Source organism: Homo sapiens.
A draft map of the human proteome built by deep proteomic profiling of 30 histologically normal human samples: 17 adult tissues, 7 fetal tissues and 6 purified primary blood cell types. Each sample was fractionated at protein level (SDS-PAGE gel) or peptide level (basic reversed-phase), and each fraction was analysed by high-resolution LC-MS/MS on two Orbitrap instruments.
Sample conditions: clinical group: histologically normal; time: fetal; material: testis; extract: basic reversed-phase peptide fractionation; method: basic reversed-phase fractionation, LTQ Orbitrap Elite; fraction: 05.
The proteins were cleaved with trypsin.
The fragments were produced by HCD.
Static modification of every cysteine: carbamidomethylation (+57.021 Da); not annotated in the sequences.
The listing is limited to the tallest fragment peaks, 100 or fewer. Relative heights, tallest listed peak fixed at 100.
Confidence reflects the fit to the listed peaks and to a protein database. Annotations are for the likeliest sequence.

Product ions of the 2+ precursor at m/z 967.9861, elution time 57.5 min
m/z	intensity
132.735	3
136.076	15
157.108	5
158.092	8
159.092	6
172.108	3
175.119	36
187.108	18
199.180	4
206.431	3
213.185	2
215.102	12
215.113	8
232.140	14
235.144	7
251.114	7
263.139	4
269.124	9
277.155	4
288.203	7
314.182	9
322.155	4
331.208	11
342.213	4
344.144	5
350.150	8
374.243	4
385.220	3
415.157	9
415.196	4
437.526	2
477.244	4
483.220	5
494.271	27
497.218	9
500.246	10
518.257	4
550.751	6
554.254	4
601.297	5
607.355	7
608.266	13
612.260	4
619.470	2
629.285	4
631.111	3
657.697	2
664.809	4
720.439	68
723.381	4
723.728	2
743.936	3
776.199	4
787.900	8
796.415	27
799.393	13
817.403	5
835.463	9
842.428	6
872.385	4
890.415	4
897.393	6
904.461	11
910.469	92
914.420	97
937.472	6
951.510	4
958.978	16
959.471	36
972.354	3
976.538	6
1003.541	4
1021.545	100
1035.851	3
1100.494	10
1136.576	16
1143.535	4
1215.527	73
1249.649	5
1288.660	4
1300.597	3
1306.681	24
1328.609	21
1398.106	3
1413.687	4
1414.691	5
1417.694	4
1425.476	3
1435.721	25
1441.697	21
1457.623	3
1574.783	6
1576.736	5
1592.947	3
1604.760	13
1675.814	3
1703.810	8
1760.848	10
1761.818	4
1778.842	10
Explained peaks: Imm-Y 136.076, y1-H2O 157.108, y1-NH3 158.092, Imm-W 159.092, y1 175.119, a2 187.108, b2 215.102, y2-NH3 215.113, y2 232.140, internal YV-CO 235.144, internal YV 263.139, internal IY 277.155, y3-NH3 314.182, y3 331.208, b3 344.144, internal VER 385.220, internal ERE 415.196, y4-NH3 477.244, b4-NH3 483.220, y4 494.271, b4 500.246, b9(2+) 550.751, a5 601.297, y5 607.355, b10(2+) 608.266, b5-NH3 612.260, b5 629.285, b11(2+) 664.809, y6 720.439, y13-NH3(2+) 787.900, y13(2+) 796.415, b7 799.393, y7 835.463, b8-NH3 897.393, y15(2+) 910.469, b8 914.420, p-H2O(2+) 958.978, p-NH3(2+) 959.471, y8-H2O 1003.541, y8 1021.545, b9 1100.494, y9 1136.576, b10 1215.527, y10 1249.649, y11-H2O 1288.660, y11 1306.681, b11 1328.609, y12 1435.721, b12 1441.697, y13-NH3 1574.783, b13 1604.760, b14 1703.810, b15 1760.848
Putative peptide: DVEREGLDWDLIYVGR - near certain, 99%
Modified residues: none | Formula: C86H131N23O28 | Neutral mass: 1933.958 Da | Residues the ladder does not order: none